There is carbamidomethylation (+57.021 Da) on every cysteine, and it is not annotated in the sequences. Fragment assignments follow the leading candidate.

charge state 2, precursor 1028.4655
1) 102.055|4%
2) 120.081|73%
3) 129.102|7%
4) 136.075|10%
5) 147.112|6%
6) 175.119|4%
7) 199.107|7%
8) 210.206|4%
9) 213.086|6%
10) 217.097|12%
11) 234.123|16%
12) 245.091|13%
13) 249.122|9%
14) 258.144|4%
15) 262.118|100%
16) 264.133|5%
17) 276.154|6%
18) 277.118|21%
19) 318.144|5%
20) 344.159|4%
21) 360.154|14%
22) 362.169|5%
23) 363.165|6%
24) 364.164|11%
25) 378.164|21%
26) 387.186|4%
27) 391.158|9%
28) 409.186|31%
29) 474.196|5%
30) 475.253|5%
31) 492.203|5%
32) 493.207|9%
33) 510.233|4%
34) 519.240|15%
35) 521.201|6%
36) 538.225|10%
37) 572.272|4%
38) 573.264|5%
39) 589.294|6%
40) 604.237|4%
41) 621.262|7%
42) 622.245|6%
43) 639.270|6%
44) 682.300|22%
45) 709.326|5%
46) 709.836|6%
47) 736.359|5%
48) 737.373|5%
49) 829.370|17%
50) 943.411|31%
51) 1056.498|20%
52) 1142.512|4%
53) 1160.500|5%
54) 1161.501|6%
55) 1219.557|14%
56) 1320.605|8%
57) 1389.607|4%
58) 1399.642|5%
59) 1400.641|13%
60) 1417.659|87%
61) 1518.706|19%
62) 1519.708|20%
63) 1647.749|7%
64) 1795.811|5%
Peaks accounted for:
y(1)	147.112
y(2)	276.154
y(4)	519.240
y(5)	682.300
y(6)	829.370
y(7)	943.411
y(8)	1056.498
y(9)	1219.557
y(10)	1320.605
y(11)	1417.659
y(11)(2+)	709.326
y(12)	1518.706
y(13)	1647.749
b(2)	262.118
b(3)	409.186
b(4)	538.225
b(5)	639.270
y(1)-18	129.102
y(2)-18	258.144
y(3)-18	387.186
y(11)-18	1399.642
y(11)-17	1400.641
b(2)-17	245.091
b(4)-17	521.201
b(5)-18	621.262
b(5)-17	622.245
a(2)	234.123
a(4)	510.233
internal-TP	199.107
internal-FE-28	249.122
internal-FE	277.118
internal-PTY-18	344.159
internal-FET-18	360.154
internal-PTY	362.169
internal-FET	378.164
internal-NFE	391.158
internal-PTYL	475.253
internal-PTYLN	589.294
internal-PTYLNF	736.359
E immonium	102.055
F immonium	120.081
Y immonium	136.075
y(12) 13C	1519.708
Peptide call: FNFETPTYLNFYNEEK [very strong]
PTMs: none
Formula: C97H130N20O30
Calculated monoisotopic mass: 2054.9262 Da
Mass error: -4.7 ppm
Intensity explained: 86%
Cleavages seen: 13 of 15
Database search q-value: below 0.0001
Source protein: Amine oxidase (LOC116308554, A0A6P8JAX2)
Residues: 235-250
Observed mass: 2054.916 Da

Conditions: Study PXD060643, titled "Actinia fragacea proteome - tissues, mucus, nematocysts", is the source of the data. Sample source (organism): Actinia fragacea. The sample: material: nematocysts; extract: SDT buffer protein extract, trypsin digest. Digested with trypsin. The measurements were made on Q Exactive HF.